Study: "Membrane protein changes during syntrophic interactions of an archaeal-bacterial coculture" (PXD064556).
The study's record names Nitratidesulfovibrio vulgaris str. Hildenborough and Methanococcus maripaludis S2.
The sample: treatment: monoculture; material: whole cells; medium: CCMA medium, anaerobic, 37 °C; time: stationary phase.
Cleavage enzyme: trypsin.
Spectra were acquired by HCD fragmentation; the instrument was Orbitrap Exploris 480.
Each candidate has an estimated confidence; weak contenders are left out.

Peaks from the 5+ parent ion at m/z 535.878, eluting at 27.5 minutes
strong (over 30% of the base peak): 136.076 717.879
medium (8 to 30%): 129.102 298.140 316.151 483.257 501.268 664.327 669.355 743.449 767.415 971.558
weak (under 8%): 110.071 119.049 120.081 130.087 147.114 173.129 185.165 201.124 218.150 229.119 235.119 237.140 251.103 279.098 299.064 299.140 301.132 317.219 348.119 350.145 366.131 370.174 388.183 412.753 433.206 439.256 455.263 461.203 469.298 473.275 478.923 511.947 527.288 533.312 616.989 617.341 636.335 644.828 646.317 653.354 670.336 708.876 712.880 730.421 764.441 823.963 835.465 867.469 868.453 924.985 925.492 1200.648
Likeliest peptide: KGDSIYYDSIVPHDLHAFGKDVAK (confidence 99%)
Modified residues: none
Formula: C122H183N31O37
Share of listed intensity explained: 77%
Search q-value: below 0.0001
Residues whose order the peaks leave open: K1-S4, D14-H16, F18-D21
Ion assignments: 110.071 is imm. H; 120.081 is imm. F; 129.102 is y1-H2O; 130.087 is y1-NH3; 136.076 is imm. Y; 147.114 is y1; 201.124 is y2-NH3; 218.150 is y2; 229.119 is DL internal; 235.119 is PH internal; 251.103 is YD-CO internal; 279.098 is YD internal; 298.140 is DSI-H2O internal; 316.151 is DSI internal; 317.219 is y3; 348.119 is YDS-H2O internal; 350.145 is PHD internal; 366.131 is YDS internal; 370.174 is b4-H2O; 388.183 is b4; 473.275 is a5; 478.923 is y13+++; 483.257 is b5-H2O; 501.268 is b5; 511.947 is y14+++; 616.989 is y17+++; 636.335 is a6; 646.317 is b6-H2O; 664.327 is b6; 669.355 is y12++; 708.876 is y13-H2O++; 717.879 is y13++; 764.441 is y7; 767.415 is y14++; 823.963 is y15++; 835.465 is y8; 867.469 is y16++; 924.985 is y17++; 925.492 is y17++ iso1; 1200.648 is y11